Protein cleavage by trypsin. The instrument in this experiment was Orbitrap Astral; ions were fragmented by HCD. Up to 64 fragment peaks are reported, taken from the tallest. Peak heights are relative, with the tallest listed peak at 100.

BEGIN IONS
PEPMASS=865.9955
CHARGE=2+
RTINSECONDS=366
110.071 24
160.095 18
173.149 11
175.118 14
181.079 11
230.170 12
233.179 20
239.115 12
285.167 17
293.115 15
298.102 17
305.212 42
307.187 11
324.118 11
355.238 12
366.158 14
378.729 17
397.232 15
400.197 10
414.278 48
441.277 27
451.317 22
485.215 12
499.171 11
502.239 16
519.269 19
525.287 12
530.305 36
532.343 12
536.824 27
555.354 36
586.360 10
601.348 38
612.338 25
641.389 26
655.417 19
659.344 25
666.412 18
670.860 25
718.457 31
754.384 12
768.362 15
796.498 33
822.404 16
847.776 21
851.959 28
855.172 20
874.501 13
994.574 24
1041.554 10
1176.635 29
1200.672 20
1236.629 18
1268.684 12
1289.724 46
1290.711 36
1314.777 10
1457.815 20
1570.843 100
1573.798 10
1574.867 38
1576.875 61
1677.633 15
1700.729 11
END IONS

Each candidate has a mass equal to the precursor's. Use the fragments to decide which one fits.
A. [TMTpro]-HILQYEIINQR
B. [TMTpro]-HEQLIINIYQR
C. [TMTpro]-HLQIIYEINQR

The peptide is [TMTpro]-HLQIIYEINQR (C). Tally of matched b and y ions: 8 for A, 2 for B and 11 for C.

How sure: confident, 99%
Ion assignments: 175.118: y1 | 530.305: y4 | 659.344: y5 | 822.404: y6 | 1176.635: y9 | 1289.724: y10 | 555.354: b2 | 796.498: b4 | 536.824: b6 2+ | 601.348: b7 2+ | 1314.777: b8 | 285.167: y2-H2O | 400.197: y3-NH3 | 414.278: a1 | 655.417: a3 | 110.071: imm H | 305.212: intact tag